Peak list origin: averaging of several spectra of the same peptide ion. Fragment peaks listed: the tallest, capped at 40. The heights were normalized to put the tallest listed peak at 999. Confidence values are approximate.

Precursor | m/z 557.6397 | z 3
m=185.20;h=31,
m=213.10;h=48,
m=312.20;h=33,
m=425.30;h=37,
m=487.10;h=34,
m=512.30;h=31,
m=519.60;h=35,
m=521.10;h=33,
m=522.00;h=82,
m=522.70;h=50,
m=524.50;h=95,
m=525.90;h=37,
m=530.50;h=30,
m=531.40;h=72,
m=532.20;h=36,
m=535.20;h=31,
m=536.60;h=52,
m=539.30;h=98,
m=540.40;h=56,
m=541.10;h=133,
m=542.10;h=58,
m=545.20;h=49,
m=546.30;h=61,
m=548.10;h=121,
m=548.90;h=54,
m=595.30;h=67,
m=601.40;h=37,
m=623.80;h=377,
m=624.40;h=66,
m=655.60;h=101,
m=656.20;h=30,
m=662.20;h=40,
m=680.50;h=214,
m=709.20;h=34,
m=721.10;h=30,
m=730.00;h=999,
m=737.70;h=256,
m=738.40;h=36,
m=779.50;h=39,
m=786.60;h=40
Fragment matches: 595.30 (y11^2) | 623.80 (y12^2 +G) | 680.50 (y13^2 +L) | 730.00 (y14^2 +V) | 779.50 (y15^2 +V) | 213.10 (b2 +IV) | 312.20 (b3 +V) | 425.30 (b4 +L) | 539.30 (b6 +GG) | 185.20 (a2)
Proposed peptide: IVVLGGSGFLGHNIC(cam)K (prob. 0.90)
Elemental formula: C75H123N21O20S
Theoretical neutral mass: 1669.8974 Da
Intensity explained: 52%

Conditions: Sample from Schizosaccharomyces pombe. Fragmentation = CID. Fragment tolerance: 0.5 m/z.